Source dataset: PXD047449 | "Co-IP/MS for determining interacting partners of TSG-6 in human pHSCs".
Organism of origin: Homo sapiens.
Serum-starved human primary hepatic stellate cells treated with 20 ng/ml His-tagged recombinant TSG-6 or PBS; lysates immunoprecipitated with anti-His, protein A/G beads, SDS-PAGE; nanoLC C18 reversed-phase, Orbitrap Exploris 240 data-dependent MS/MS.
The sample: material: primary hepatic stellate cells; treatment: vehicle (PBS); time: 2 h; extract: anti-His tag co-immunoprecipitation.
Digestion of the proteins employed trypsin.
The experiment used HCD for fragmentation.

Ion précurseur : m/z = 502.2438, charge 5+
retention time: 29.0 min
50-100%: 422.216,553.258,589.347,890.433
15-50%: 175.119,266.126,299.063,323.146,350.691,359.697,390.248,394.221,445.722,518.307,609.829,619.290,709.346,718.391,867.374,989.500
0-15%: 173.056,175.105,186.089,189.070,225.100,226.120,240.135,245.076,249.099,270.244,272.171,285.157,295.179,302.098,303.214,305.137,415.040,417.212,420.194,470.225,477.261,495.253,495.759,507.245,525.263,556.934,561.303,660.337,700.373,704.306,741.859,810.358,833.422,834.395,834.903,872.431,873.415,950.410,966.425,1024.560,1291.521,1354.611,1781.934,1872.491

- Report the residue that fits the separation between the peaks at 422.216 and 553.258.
  The two peaks differ by 131.042; this matches methionine (M), residue mass 131.040.

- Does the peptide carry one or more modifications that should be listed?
  No, nothing to report.

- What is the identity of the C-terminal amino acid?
  Arginine (R)

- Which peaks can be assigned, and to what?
  175.119 = y(1)+; 303.214 = y(2)+; 390.248 = y(3)+; 518.307 = y(4)+; 589.347 = y(5)+; 295.179 = y(5)++; 718.391 = y(6)+; 359.697 = y(6)++; 240.135 = y(6)+++; 833.422 = y(7)+; 417.212 = y(7)++; 890.433 = y(8)+; 445.722 = y(8)++; 989.500 = y(9)+; 495.253 = y(9)++; 1354.611 = y(12)+; 741.859 = y(13)++; 834.395 = y(15)++; 619.290 = y(17)+++; 266.126 = b(2)+; 323.146 = b(3)+; 422.216 = b(4)+; 553.258 = b(5)+; 709.346 = b(7)+; 700.373 = y(6)-H2O+; 350.691 = y(6)-H2O++; 872.431 = y(8)-H2O+; 873.415 = y(8)-NH3+; 249.099 = b(2)-NH3+; 305.137 = b(3)-H2O+; 394.221 = a(4)+; 525.263 = a(5)+; 173.056 = int(GD); 186.089 = int(QG); 189.070 = int(GM); 245.076 = int(DE); 285.157 = int(QGV); 302.098 = int(GDE); 495.759 = y(9)++ isotope; 834.903 = y(15)++ isotope

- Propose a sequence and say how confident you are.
  HQGVMVGMGQKDSYVGDEAQSKR, 99%